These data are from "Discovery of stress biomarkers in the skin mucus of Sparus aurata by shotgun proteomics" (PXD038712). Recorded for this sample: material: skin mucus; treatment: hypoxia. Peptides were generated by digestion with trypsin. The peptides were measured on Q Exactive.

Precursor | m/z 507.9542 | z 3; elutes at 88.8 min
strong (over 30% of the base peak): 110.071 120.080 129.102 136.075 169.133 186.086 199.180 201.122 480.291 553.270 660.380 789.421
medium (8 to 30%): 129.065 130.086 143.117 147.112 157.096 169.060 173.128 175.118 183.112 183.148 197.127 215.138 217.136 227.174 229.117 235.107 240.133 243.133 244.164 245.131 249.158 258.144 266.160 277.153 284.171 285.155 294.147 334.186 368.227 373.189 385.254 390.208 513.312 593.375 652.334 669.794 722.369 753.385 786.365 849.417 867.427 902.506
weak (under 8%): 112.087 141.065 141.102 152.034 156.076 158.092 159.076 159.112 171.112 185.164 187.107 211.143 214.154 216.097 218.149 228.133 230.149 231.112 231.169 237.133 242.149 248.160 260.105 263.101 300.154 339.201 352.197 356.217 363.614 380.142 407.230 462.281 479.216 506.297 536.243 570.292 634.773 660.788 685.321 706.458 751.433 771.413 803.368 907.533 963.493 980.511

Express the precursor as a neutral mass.
It is 1520.841 Da, since (m/z − 1.00728) × 3 gives that value.

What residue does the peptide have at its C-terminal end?
K, lysine.

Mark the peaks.
480.291 (y4); 129.102 (y1-H2O); 110.071 (Imm-H); 284.171 (y2); 217.136 (a2); 147.112 (y1); 593.375 (y5); 130.086 (y1-NH3); 266.160 (y2-H2O); 373.189 (b3); 245.131 (b2); 462.281 (y4-H2O); 706.458 (y6); 907.533 (y8)

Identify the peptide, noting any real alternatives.
1) LMQLENSIIPVHK [99%]
Apparently also in the isolation window: LIEFQPLR, charge 2, m/z 508.30; its peaks: 175.118 (y1); 227.174 (b2); 356.217 (b3); 385.254 (y3); 513.312 (y4); 660.380 (y5); 789.421 (y6); 902.506 (y7)